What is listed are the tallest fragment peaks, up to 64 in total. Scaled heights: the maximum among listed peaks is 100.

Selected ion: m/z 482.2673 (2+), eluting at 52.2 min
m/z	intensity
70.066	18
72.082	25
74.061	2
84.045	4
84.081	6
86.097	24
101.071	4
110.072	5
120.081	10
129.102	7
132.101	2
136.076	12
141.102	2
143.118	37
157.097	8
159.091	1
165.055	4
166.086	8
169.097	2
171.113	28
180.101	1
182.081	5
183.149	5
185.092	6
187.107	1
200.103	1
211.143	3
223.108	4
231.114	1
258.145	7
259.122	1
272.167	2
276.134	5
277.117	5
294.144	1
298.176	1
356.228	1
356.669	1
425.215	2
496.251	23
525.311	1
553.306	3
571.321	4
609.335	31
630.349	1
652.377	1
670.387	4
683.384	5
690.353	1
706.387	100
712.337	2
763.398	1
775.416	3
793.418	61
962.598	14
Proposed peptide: AVSPLARSY
Est. probability: 0.99
Chemical formula: C43H70N12O13
Calculated monoisotopic mass: 962.5185 Da
Error: +1.6 ppm
Bonds covered: 6 of 8
Protein: Terminal nucleotidyltransferase 4A (TENT4A, Q5XG87)
Neutral mass: 962.520 Da
Order not shown by the fragments: A1-V2, R7-S8
Fragment matches: {"182.081": "y1", "425.215": "y3", "496.251": "y4", "609.335": "y5", "706.387": "y6", "793.418": "y7", "171.113": "b2", "258.145": "b3", "775.416": "y7-H2O", "143.118": "a2", "157.097": "SP-CO internal", "169.097": "VS-H2O internal", "183.149": "PL-CO internal", "185.092": "SP internal", "187.107": "VS internal", "211.143": "PL internal", "298.176": "SPL internal", "525.311": "PLARS internal", "70.066": "imm. P", "72.082": "imm. V", "86.097": "imm. L/I", "136.076": "imm. Y"}

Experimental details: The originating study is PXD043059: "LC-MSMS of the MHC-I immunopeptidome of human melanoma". The material is from Homo sapiens. Sample details: extract: MHC class I immunoprecipitated peptides. Protease digestion: not performed. Measurements were performed with orbitrap as the instrument.